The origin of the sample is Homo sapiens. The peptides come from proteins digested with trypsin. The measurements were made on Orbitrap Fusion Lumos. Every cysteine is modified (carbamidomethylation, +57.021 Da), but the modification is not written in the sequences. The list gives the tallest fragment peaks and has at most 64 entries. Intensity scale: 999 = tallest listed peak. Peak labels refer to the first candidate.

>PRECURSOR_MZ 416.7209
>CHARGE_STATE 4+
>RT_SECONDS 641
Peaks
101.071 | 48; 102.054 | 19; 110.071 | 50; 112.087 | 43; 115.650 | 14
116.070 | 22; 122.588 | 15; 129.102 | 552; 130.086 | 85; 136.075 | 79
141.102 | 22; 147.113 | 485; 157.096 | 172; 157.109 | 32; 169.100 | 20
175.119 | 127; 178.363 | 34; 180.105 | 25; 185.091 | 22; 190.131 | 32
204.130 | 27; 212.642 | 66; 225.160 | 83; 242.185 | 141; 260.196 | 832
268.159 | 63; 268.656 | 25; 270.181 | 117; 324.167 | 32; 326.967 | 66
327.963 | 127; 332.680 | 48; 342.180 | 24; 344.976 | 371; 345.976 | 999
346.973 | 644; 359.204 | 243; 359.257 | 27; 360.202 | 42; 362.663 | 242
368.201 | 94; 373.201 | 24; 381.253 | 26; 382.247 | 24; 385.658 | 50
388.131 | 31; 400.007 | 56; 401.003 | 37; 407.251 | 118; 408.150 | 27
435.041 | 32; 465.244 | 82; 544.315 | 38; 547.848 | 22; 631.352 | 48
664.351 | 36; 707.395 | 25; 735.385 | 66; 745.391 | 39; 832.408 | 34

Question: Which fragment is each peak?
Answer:
y1+ 175.119
y3+ 359.204
y3++ 180.105
y5+ 544.315
y6+ 631.352
y7+ 745.391
y7++ 373.201
y9++ 465.244
b3+ 407.251
b3++ 204.130
b4++ 268.159
b5+ 664.351
b5++ 332.680
b6+ 735.385
b6++ 368.201
y1-H2O+ 157.109
y3-NH3+ 342.180
b5-NH3++ 324.167
a6+ 707.395
immonium Q 101.071
immonium E 102.054
immonium H 110.071
immonium R-NH3 112.087

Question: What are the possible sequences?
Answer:
1. RLHQEAPSNSGKPSR (confidence 99%)

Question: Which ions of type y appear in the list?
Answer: y1, y3, y5, y6, y7 and y9.

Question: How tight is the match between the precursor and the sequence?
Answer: Computed m/z 416.7210, giving -0.3 ppm error.

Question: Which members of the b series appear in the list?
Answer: b3, b4, b5 and b6.